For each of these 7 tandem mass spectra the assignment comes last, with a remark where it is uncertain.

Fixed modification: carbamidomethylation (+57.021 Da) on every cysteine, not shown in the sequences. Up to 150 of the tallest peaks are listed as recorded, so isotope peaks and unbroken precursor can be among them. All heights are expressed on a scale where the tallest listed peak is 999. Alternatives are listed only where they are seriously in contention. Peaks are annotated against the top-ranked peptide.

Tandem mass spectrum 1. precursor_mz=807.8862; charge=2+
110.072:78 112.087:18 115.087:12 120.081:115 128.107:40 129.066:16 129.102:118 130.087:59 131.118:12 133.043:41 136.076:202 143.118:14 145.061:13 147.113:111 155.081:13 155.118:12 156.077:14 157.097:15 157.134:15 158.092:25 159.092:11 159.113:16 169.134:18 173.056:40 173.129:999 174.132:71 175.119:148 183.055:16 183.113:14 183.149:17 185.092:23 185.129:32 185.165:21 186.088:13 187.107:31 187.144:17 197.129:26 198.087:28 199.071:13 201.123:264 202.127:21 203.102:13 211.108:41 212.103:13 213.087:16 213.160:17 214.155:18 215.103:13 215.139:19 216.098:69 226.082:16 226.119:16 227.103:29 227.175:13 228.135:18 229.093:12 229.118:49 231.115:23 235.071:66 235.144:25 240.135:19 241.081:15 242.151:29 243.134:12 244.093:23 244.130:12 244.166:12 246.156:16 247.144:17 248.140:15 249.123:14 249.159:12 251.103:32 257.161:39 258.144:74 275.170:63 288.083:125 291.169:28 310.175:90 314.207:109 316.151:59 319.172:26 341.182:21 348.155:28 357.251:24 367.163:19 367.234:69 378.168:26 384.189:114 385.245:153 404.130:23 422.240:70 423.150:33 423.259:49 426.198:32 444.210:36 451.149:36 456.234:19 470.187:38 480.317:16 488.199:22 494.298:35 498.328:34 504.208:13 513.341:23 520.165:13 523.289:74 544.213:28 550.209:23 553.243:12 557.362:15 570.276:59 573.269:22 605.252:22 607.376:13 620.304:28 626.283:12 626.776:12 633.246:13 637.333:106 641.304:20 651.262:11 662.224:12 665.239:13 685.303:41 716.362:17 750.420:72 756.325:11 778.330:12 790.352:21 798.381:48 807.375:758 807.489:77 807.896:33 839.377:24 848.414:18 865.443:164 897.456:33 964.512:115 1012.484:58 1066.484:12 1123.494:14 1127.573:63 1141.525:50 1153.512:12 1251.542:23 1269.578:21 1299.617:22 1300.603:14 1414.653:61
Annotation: no assignments
Candidate peptides: unknown

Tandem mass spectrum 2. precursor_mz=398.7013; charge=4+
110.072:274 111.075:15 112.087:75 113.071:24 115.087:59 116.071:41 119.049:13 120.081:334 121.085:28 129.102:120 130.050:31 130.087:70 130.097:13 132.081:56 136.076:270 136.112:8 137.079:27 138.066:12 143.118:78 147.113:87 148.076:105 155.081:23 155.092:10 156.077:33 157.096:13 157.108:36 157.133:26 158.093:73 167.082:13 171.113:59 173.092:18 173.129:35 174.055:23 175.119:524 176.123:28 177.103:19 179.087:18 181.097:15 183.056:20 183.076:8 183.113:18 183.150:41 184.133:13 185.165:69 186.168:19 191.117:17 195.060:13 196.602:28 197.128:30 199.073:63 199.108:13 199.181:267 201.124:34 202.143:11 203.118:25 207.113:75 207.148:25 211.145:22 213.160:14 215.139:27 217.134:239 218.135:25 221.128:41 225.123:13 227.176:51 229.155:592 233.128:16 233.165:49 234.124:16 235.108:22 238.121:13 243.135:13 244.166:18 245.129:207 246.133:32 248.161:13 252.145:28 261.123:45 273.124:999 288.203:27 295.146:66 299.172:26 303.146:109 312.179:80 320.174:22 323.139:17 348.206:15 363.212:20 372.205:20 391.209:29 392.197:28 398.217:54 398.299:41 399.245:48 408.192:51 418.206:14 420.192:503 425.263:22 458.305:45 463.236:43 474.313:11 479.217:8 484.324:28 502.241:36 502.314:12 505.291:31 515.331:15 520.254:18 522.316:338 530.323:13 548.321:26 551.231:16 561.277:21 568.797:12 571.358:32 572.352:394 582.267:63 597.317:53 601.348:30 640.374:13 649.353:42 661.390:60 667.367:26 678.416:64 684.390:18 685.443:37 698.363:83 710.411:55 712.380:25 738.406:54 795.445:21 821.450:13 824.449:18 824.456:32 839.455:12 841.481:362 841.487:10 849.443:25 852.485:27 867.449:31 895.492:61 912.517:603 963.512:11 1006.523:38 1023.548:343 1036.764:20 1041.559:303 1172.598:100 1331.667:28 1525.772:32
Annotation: no assignments
Candidate peptides: unknown

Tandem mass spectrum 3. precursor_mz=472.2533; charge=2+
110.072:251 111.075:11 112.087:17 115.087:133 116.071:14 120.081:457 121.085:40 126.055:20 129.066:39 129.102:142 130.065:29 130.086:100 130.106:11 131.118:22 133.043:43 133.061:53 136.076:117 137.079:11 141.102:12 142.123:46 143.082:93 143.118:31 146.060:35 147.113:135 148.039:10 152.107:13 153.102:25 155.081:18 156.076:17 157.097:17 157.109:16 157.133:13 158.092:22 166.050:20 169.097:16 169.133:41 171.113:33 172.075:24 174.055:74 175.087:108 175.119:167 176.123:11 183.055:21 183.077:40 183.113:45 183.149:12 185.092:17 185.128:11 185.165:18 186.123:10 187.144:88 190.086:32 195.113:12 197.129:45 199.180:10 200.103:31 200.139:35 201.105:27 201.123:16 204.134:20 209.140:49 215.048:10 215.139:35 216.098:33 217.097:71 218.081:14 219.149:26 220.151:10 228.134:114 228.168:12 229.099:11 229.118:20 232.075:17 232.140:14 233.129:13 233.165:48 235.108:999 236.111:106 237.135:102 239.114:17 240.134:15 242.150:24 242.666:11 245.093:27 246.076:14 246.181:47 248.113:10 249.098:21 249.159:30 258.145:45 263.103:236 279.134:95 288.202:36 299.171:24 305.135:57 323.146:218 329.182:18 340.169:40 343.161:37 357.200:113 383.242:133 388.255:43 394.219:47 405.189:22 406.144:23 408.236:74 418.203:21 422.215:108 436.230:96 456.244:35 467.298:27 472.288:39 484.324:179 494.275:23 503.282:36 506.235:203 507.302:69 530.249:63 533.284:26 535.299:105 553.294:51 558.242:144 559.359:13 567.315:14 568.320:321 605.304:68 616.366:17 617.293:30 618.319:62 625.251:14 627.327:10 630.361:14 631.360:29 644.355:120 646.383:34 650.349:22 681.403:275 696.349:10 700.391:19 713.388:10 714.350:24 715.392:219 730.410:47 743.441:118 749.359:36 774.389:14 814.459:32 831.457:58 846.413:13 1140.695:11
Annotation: y1 +K 147.113, y2 +V 246.181, y3 +H 383.242, y5 +GQ 568.320, y6 +L 681.403, b2 +DF 263.103, y1-H2O 129.102, y1-NH3 130.086, y4-NH3 494.275, b2-H2O 245.093, a2 235.108, int LGQ 299.171, int GQH 323.146, int GQHV 422.215, int LGQH 436.230, immonium H 110.072, immonium F 120.081, immonium H M+1 111.075, immonium F M+1 121.085, y1-H2O M+1 130.106, a2 M+1 236.111
Candidate peptides:
* DFLGQHVK [65%]

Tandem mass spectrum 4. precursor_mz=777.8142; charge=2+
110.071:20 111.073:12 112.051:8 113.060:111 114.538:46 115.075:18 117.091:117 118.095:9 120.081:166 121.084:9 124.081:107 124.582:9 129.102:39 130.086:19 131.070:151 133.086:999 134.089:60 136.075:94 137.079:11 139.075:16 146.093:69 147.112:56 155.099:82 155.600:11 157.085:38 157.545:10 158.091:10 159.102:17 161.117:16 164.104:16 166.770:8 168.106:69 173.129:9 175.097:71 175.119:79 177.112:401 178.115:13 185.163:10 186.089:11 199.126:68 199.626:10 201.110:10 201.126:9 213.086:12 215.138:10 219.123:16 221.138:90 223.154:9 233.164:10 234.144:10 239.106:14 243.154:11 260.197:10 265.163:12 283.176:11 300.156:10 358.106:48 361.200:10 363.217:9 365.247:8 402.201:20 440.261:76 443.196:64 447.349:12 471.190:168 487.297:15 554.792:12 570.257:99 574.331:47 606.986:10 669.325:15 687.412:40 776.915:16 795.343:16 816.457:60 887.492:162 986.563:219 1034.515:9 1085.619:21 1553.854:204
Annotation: no assignments
Candidate peptides: no reliable match

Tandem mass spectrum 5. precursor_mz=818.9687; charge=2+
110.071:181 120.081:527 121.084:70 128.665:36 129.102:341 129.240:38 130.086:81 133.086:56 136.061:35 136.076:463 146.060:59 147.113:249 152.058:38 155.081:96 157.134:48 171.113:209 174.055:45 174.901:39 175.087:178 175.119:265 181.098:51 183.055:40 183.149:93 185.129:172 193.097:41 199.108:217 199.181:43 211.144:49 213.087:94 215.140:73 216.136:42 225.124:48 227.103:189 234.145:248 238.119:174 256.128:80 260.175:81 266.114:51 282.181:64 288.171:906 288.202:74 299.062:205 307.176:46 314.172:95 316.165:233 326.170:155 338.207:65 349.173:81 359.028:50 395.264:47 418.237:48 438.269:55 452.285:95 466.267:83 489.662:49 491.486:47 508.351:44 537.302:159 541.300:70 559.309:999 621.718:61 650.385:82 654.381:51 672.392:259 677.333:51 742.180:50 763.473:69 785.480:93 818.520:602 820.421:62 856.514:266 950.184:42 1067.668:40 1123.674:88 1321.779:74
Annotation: no assignments
Candidate peptides: unassigned

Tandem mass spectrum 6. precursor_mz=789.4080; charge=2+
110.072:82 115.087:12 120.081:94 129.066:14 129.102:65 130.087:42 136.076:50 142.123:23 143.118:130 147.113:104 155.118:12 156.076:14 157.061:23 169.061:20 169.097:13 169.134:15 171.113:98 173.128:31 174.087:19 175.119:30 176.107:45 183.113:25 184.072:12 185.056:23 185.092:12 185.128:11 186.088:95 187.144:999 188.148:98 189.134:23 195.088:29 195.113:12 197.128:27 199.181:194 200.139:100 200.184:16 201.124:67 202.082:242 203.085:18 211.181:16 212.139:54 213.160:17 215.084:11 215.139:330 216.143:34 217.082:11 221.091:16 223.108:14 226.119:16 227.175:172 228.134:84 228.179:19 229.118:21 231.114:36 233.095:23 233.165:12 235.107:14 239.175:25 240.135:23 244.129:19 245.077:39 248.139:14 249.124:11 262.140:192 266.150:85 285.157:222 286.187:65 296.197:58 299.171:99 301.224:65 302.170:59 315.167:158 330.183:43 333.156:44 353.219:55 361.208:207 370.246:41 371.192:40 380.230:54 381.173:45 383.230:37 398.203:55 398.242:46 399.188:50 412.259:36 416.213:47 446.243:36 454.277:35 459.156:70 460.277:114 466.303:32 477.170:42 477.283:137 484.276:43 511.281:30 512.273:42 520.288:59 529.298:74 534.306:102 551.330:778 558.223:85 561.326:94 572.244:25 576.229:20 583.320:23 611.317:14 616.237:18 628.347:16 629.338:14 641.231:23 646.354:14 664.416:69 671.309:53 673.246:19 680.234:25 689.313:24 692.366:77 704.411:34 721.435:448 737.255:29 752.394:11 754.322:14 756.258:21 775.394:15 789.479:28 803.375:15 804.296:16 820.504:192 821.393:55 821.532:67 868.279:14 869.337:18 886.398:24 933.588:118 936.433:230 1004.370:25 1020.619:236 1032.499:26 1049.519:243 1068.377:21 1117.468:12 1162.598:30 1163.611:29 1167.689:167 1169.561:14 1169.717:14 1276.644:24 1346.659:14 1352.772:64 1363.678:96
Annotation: y1 +K 147.113, y2 +D 262.140, y5 +VSI 561.326, y6 +M 692.366, b2 +VA 171.113, b3 +N 285.157, y1-H2O 129.102, y1-NH3 130.087, y2-H2O 244.129, a2 143.118
Candidate peptides:
* VANMNKVEMVSIDK [65%]

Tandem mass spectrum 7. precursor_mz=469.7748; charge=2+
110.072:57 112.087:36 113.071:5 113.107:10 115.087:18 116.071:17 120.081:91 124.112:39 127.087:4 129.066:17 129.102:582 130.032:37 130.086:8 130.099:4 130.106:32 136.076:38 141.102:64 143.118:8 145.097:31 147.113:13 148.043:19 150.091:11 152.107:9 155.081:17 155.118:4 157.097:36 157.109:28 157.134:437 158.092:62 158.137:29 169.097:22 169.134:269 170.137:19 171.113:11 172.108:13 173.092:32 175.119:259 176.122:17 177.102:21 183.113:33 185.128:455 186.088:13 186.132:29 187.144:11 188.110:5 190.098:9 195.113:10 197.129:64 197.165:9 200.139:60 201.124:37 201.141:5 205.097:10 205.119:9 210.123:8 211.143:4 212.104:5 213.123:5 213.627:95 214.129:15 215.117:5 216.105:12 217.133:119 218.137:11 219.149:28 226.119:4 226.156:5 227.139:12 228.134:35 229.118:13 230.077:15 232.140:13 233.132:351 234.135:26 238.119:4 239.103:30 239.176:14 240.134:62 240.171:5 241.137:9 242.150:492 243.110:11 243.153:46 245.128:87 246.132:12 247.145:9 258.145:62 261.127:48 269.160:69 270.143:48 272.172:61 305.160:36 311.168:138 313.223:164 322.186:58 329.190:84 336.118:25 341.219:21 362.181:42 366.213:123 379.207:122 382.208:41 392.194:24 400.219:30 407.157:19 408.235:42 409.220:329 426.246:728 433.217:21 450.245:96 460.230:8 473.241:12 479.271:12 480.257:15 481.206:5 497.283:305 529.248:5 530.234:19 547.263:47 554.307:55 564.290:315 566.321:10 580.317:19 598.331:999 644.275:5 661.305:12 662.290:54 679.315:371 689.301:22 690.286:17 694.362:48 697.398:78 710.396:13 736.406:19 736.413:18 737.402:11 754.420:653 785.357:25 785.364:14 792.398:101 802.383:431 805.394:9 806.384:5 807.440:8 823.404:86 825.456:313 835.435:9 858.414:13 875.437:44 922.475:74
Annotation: no assignments
Candidate peptides: no reliable match

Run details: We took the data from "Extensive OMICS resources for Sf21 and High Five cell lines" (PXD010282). Species in the dataset: Spodoptera frugiperda and Trichoplusia ni. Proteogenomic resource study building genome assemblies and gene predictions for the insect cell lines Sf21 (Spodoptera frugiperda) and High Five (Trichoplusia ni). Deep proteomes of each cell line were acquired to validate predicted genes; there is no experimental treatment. Proteins were cut into peptides with trypsin. Where isotope peaks gave a fragment's charge, it was converted to its singly charged m/z.